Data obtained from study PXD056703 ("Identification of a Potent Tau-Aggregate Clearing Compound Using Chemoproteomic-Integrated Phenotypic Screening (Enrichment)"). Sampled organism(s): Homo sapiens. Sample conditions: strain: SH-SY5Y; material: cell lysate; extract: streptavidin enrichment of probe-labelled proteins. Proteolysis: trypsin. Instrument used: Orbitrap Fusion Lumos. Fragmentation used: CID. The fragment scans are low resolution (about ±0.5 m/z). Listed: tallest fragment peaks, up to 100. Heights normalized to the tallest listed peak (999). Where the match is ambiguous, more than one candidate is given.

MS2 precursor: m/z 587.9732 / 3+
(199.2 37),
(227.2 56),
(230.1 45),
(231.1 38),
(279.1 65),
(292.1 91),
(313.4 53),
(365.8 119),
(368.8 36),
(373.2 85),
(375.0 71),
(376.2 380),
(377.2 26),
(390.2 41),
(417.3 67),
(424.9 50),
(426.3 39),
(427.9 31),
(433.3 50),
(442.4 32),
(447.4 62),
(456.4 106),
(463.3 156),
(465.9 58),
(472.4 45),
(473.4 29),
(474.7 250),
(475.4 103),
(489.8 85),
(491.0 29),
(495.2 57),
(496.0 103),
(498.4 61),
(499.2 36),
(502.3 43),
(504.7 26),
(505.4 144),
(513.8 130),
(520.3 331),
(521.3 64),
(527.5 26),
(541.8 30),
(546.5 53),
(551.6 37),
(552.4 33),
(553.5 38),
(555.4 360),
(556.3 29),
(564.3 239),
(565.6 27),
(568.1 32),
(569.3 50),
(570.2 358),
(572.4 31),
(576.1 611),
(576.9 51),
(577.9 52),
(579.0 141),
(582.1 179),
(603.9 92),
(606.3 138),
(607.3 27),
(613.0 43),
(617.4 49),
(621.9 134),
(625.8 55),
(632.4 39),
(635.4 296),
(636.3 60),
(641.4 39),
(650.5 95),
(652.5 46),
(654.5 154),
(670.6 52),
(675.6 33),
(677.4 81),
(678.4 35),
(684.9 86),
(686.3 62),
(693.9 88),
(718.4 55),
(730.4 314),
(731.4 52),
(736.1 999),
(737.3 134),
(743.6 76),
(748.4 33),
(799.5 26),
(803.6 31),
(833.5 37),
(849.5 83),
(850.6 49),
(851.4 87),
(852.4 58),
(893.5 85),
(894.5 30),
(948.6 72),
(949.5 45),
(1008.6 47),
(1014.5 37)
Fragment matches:
mz,ion
376.2,y1 +K[+229.1629]
463.3,y2 +S
520.3,y3 +G
635.4,y4 +D
851.4,y6 +DT
1014.5,y7 +Y
686.3,y8 2+ +K[+229.1629]
496.0,y9 3+ +N
748.4,b4
456.4,b5 2+ +Y
513.8,b6 2+ +D
564.3,b7 2+ +T
621.9,b8 2+ +D
650.5,b9 2+ +G
693.9,b10 2+ +S
502.3,y3-H2O
677.4,y8-H2O 2+
373.2,b3-H2O
730.4,b4-H2O
893.5,b5-H2O
555.4,b7-H2O 2+
684.9,b10-H2O 2+
582.1,p-H2O 3+
377.2,y1 isotope
521.3,y3 isotope
636.3,y4 isotope
852.4,y6 isotope
894.5,b5-H2O isotope
Best hit: EFNK[+229.1629]YDTDGSK[+229.1629]
Certainty: secure, 99%
Calculated mass: 1760.8987 Da | Precursor error: -0.5 ppm | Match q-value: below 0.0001 | From protein: Actin-related protein 3 (ACTR3, P61158) | Protein positions: 241-251 | Protein's organism: Homo sapiens | Precursor neutral mass: 1760.898 Da | Order not shown by the fragments: E1-F2